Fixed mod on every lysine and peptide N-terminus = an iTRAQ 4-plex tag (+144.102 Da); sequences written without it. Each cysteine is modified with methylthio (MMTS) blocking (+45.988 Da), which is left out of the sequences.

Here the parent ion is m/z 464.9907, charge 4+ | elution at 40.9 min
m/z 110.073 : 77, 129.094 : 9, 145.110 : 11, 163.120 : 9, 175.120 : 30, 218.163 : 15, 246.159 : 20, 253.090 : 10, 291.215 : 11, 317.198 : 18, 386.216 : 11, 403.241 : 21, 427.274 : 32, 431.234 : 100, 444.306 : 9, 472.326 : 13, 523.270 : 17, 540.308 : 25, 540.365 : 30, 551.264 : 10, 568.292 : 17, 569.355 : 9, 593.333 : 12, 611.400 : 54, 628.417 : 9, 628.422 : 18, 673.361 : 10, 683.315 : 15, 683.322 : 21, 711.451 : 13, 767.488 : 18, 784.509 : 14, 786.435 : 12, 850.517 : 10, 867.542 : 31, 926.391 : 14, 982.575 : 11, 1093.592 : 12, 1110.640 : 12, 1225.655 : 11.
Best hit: TANHDQDM[+15.9949]GVAIIRR, probability 99%
Modifications: oxidation on M8; Molecular formula: C73[13C]3H129N26[15N]O25S; Monoisotopic mass: 1855.9445 Da; Precursor mass error: -5.8 ppm; Intensity explained: 72%; Protein: Chaperonin GroEL (groEL, B5EN19); Measured neutral mass: 1855.934 Da
Interpreted peaks:
* 175.12 = y1
* 444.31 = y3
* 628.42 = y5
* 784.51 = y7
* 246.16 = b1
* 317.20 = b2
* 431.23 = b3
* 568.29 = b4
* 683.32 = b5
* 926.39 = b7
* 427.27 = y3-NH3
* 540.37 = y4-NH3
* 611.40 = y5-NH3
* 767.49 = y7-NH3
* 982.58 = y9-CH4SO
* 1110.64 = y10-CH4SO
* 1225.66 = y11-CH4SO
* 551.26 = b4-NH3
* 218.16 = a1
* 403.24 = a3
* 253.09 = int. HD
* 110.07 = H immonium
* 145.11 = intact tag

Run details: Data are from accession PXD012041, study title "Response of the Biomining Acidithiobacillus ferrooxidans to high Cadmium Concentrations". In terms of species, the sample is from Acidithiobacillus ferrooxidans ATCC 53993. Experimental condition: strain: ATCC 53993; material: cells; itraq mix: control (114), adapted to 100 mM CdSO4 (115), 60 min shock in 75 mM CdSO4 (116). Enzymatic digestion was performed using trypsin. Spectra from TripleTOF 5600.